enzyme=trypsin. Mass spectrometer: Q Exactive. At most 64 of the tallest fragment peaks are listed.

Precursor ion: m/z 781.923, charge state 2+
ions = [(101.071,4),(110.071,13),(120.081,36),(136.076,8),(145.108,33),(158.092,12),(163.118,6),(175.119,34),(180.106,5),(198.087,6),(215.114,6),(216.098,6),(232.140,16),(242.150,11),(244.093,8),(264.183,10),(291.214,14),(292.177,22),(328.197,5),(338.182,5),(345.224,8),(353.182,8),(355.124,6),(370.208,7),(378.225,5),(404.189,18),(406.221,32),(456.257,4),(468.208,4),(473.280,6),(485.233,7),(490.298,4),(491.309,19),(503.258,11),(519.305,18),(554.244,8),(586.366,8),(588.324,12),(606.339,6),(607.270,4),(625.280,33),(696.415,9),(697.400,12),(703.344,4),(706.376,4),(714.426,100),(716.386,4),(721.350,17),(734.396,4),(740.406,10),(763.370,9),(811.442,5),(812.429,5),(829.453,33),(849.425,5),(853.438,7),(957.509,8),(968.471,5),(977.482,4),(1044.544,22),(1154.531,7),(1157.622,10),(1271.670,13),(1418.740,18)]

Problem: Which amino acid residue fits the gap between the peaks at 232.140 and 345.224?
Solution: The two peaks differ by 113.084; this matches leucine or isoleucine (L/I), residue mass 113.084.

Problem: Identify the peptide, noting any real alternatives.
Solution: {"[+144.1021]-FNLSQN[+0.9840]QLQIGR": "very high, 99%"}

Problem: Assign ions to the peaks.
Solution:
- 714.426: y6
- 120.081: immonium F
- 175.119: y1
- 829.453: y7
- 145.108: whole tag
- 406.221: b2
- 1044.544: y9
- 292.177: b1
- 491.309: a3
- 519.305: b3
- 232.140: y2
- 1271.670: y11
- 697.400: y6-NH3
- 588.324: b4-H2O
- 158.092: y1-NH3
- 242.150: internal-QL
- 1157.622: y10
- 264.183: a1
- 957.509: y8
- 345.224: y3
- 244.093: internal-QN[+0.9840]
- 586.366: y5
- 370.208: internal-QLQ
- 485.233: internal-QN[+0.9840]QL
- 216.098: internal-SQ
- 473.280: y4
- 606.339: b4
- 215.114: y2-NH3
- 198.087: internal-SQ-H2O
- 812.429: y7-NH3
- 849.425: b6
- 328.197: y3-NH3
- 378.225: a2
- 734.396: b5
- 456.257: y4-NH3
- 716.386: b5-H2O
- 101.071: immonium Q
- 977.482: b7

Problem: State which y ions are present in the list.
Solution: y1, y2, y3, y4, y5, y6, y7, y8, y9, y10 and y11.